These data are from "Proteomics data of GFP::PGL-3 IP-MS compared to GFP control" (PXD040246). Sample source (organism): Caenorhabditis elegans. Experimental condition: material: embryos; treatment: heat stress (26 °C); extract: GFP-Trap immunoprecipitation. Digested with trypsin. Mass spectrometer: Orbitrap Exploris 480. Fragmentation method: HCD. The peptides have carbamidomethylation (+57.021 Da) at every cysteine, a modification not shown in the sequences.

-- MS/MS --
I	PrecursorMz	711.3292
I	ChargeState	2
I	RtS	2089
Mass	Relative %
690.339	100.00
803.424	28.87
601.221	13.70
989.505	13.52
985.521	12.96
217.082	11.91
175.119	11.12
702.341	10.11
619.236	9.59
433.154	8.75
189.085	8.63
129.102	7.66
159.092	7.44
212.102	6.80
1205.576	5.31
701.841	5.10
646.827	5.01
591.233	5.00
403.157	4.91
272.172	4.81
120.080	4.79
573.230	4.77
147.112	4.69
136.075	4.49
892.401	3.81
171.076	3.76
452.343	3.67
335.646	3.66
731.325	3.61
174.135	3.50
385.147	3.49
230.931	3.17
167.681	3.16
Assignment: SEDTWIPTETSR
Est. probability: 90%
Chemical formula: C60H92N16O24
Theoretical neutral mass: 1420.6470 Da
Explained intensity: 66%
Bond coverage: 5 of 11
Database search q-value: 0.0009
Source protein: non-specific serine/threonine protein kinase (vps-15, Q23669)
Taxon: Caenorhabditis elegans
Neutral mass: 1420.644 Da
Explained peaks:
159.09	imm W
175.12	y1
189.09	a2
217.08	b2
433.15	b4
601.22	b5-H2O
619.24	b5
690.34	y6
803.42	y7
989.51	y8
1205.58	y10